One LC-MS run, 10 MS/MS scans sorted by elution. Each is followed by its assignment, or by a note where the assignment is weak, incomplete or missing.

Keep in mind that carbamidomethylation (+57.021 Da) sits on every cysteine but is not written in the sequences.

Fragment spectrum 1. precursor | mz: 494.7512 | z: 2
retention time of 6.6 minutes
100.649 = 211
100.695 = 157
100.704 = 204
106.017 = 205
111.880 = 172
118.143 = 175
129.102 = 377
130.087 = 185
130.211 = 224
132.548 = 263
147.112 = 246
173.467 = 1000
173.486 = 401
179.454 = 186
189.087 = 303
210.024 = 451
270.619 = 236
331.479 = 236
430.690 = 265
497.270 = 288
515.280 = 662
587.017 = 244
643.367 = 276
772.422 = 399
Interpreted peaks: 147.112 y1+ +K, 515.280 y5+, 643.367 y6+ +K, 772.422 y7+ +E, 129.102 y1-H2O+, 130.087 y1-NH3+, 497.270 y5-H2O+, 189.087 a2+
Proposed peptides:
1. SEEKPAAEK | good
Monoisotopic mass: 987.4873 Da | Mass error: +0.6 ppm | Share of listed intensity explained: 37% | Cleavages seen: 4 of 8

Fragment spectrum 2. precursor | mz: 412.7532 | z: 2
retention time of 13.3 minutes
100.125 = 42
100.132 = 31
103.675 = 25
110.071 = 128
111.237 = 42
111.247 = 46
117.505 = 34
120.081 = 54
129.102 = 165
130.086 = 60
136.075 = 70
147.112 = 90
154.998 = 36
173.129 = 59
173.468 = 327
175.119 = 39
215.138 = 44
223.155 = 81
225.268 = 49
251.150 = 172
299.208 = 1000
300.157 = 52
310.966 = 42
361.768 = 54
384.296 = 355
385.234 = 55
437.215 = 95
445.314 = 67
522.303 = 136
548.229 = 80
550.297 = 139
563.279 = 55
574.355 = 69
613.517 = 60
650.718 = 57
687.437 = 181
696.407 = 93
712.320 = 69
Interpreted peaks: 147.112 y1+ +K, 445.314 y4+ +GLK, 574.355 y5+ +E, 687.437 y6+ +L, 251.150 b2+ +HL, 437.215 b4+ +EG, 550.297 b5+ +L, 129.102 y1-H2O+, 130.086 y1-NH3+, 223.155 a2+, 522.303 a5+, 299.208 internal GLK, 300.157 internal LEG, 110.071 H immonium
Proposed peptides:
1. HLEGLKK | good
Monoisotopic mass: 823.4916 Da | Mass error: +0.3 ppm | Share of listed intensity explained: 57% | Cleavages seen: 6 of 6

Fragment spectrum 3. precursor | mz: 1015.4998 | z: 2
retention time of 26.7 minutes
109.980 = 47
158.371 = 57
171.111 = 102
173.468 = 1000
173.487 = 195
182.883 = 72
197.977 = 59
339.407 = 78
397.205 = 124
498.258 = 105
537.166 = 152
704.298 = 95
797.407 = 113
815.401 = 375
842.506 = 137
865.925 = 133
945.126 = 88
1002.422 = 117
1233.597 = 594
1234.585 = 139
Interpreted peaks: 1233.597 y12+, 815.401 y16++, 865.925 y17++ +T, 171.111 b2+ +VA, 498.258 b5+ +ETP, 797.407 b8+ +VAE, 397.205 internal PVAE
Proposed peptides:
1. VAETPVAEPVQASTESEASK | good
Monoisotopic mass: 2028.9851 Da | Mass error: -0.0 ppm | Share of listed intensity explained: 41% | Cleavages seen: 5 of 19

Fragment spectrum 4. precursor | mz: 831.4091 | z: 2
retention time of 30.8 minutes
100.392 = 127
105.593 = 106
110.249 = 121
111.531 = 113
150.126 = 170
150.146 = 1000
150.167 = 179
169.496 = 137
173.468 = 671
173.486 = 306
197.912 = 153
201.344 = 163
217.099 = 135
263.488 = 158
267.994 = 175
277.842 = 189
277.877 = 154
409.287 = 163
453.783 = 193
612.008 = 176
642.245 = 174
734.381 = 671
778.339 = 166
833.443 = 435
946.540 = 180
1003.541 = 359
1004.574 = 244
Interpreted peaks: 734.381 y7+, 833.443 y8+ +V, 946.540 y9+ +L, 1003.541 y10+ +G, 642.245 b6-NH3+
Proposed peptides:
1. TANENEGLVSSSLANR | good
Monoisotopic mass: 1660.8016 Da | Mass error: +1.2 ppm | Share of listed intensity explained: 27% | Cleavages seen: 4 of 15

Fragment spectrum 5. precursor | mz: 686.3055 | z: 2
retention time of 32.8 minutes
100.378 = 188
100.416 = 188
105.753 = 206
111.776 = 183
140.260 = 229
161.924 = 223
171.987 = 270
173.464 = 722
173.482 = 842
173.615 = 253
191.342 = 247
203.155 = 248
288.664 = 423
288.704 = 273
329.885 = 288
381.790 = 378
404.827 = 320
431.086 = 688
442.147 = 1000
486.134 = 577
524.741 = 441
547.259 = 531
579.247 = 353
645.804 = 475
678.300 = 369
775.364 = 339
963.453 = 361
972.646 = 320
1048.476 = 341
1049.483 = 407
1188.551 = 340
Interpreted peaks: 547.259 y5+, 775.364 y7+ +DI, 963.453 y9+ +ST
Proposed peptides:
1. NFM(ox)STDIGPSMR | fair

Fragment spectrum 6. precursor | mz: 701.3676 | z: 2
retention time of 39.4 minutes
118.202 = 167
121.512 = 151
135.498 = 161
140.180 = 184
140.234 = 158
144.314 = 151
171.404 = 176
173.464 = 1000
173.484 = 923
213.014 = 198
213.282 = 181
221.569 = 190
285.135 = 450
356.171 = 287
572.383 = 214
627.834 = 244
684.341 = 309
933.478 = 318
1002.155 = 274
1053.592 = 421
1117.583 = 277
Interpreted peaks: 933.478 y8+, 1117.583 y10+ +AI, 627.834 y11++ +H, 285.135 b2+ +FH, 356.171 b3+ +A
Proposed peptides:
1. FHAIM(ox)VDNGLLR | fair

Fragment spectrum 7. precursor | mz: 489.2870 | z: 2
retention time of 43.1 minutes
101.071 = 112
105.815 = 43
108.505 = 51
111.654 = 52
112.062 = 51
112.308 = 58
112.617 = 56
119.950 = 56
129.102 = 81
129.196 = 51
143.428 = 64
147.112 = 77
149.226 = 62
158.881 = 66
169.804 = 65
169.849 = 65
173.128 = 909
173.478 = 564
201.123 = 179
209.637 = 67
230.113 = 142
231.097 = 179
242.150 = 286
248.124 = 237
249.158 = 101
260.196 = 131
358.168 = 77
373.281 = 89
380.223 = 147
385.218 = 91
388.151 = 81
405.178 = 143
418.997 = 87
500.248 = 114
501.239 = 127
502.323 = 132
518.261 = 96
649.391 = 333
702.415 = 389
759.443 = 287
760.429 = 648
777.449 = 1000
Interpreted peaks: 147.112 y1+ +K, 260.196 y2+ +L, 373.281 y3+ +L, 502.323 y4+ +E, 649.391 y5+ +F, 777.449 y6+ +Q, 201.123 b2+ +TV, 129.102 y1-H2O+, 759.443 y6-H2O+, 760.429 y6-NH3+, 380.223 y6-H2O++, 173.128 a2+, 405.178 internal QFE, 518.261 internal QFEL, 101.071 Q immonium
Proposed peptides:
1. TVQFELLK | firm
Monoisotopic mass: 976.5593 Da | Mass error: +0.1 ppm | Share of listed intensity explained: 57% | Cleavages seen: 6 of 7

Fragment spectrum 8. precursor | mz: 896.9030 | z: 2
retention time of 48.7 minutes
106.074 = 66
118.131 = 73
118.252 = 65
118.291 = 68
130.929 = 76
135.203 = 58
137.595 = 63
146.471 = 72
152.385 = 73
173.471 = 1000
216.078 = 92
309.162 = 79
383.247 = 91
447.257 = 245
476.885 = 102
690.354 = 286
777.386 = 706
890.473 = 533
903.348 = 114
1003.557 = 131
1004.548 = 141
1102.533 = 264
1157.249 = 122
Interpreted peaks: none
Proposed peptides: not identified

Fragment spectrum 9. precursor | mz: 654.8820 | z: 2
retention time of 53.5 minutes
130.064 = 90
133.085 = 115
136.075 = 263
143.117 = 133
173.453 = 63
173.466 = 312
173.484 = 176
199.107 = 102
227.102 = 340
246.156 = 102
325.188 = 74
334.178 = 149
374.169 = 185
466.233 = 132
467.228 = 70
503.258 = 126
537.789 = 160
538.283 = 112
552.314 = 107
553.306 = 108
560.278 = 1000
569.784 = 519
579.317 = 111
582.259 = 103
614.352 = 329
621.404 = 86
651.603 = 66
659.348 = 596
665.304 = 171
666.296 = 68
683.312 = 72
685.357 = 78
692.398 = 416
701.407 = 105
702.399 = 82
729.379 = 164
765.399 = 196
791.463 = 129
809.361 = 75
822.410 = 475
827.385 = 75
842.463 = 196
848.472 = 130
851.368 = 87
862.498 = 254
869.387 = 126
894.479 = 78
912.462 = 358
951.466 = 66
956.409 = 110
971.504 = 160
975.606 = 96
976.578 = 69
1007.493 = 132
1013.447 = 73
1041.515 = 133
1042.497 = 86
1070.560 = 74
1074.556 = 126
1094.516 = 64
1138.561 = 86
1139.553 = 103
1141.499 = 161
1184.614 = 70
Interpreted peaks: 692.398 y6+, 791.463 y7+ +V, 862.498 y8+ +A, 975.606 y9+ +L, 334.178 b3+ +LGY, 143.117 a2+, 136.075 Y immonium
Proposed peptides:
1. LGYLAVPTFISK | fair

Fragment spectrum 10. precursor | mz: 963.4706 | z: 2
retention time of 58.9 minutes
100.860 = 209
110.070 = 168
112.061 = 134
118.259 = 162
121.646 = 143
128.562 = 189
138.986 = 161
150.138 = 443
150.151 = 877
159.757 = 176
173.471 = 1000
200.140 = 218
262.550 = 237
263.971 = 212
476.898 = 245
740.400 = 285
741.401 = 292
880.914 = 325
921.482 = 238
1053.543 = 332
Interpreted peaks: none
Proposed peptides: none found

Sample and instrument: The sample analysed here came from Schizosaccharomyces japonicus. Experimental condition: material: vegetative cells; genotype: Pab2-TurboID fusion; treatment: bait: Pab2-TurboID proximity labeling; extract: streptavidin enrichment of biotinylated proteins. Protein digestion was performed with trypsin. Instrument: Orbitrap Fusion; fragmentation: HCD.